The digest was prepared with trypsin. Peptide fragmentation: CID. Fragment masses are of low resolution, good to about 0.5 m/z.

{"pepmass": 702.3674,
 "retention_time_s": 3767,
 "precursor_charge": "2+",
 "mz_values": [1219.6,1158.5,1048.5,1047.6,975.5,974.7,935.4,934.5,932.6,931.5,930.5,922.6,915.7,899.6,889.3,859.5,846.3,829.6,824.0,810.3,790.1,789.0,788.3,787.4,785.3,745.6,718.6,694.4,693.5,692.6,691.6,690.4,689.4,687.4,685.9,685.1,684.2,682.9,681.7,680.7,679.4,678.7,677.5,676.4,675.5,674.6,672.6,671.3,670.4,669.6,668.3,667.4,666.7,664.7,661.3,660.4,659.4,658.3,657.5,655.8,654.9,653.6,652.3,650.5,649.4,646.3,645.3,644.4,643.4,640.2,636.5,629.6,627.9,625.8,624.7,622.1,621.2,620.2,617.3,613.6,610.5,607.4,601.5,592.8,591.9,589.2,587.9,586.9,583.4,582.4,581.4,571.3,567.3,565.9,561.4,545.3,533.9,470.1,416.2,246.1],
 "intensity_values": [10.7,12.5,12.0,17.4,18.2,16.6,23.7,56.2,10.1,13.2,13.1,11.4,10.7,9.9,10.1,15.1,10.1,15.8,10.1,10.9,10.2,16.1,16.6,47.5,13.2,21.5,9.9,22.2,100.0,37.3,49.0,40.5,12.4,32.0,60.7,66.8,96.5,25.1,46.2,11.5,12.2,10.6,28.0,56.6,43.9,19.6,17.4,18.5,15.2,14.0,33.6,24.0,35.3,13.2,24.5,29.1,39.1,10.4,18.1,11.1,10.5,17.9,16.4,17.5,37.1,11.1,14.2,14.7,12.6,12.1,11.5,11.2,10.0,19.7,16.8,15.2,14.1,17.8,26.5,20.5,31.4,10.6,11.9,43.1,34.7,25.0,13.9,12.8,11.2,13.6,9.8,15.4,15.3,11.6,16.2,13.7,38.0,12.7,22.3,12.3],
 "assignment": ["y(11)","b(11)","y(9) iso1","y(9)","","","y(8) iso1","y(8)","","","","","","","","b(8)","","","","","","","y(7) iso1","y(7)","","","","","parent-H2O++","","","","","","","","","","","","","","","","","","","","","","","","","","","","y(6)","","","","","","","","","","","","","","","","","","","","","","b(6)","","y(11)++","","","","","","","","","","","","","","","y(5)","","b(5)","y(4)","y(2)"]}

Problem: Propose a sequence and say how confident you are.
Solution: ALGDLFQNEGLAR
Reliability: 0.99

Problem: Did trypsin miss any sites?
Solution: None present.